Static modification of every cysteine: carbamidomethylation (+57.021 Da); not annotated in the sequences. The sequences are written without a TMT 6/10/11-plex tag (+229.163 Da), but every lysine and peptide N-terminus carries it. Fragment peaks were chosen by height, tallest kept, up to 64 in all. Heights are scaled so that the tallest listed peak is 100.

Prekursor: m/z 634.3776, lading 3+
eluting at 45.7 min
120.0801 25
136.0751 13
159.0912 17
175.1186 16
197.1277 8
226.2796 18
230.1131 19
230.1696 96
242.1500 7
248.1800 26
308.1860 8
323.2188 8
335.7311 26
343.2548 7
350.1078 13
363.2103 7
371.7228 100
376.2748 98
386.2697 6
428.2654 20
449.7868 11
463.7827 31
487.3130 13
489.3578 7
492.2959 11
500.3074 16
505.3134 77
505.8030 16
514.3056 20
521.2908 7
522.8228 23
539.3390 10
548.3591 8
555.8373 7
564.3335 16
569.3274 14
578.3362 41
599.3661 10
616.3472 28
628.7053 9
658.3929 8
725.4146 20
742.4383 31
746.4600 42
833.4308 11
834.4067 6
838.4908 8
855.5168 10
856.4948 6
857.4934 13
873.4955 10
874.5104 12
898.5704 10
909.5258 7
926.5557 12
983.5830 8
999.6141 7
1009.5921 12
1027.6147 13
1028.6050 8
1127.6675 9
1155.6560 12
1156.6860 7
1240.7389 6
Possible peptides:
  RLQDLATQLQEK 99%
Modified residues: only the fixed ones
Chemical formula: C77[13C]8H147N21[15N]2O25
Theoretical neutral mass: 1900.1148 Da
Intensity explained: 68%
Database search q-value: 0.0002
Source protein: E3 ubiquitin-protein ligase BRE1B (RNF40, O75150)
Location: 239-250
Annotated peaks: 230.1131 (internal-TQ), 230.1696 (cleaved tag), 242.1500 (internal-LQ), 308.1860 (y3-H2O^2), 363.2103 (b4-NH3^2), 371.7228 (b4^2), 376.2748 (y1), 386.2697 (b1), 428.2654 (b5^2), 463.7827 (b6^2), 487.3130 (y2-H2O), 505.3134 (y2), 514.3056 (b7^2), 569.3274 (b8-H2O^2), 578.3362 (b8^2), 616.3472 (y3-NH3), 628.7053 (precursor-NH3^3), 725.4146 (b4-NH3), 742.4383 (b4), 746.4600 (y4), 838.4908 (b5-NH3), 855.5168 (b5), 856.4948 (y5-H2O), 857.4934 (y5-NH3), 874.5104 (y5), 909.5258 (b6-NH3), 926.5557 (b6), 999.6141 (a7), 1009.5921 (b7-H2O), 1027.6147 (b7), 1028.6050 (y7-H2O), 1127.6675 (a8), 1155.6560 (b8)

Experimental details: The sample analysed here came from Homo sapiens. Peptides were generated by digestion with trypsin. The instrument in this experiment was Orbitrap Fusion; ions were fragmented by HCD.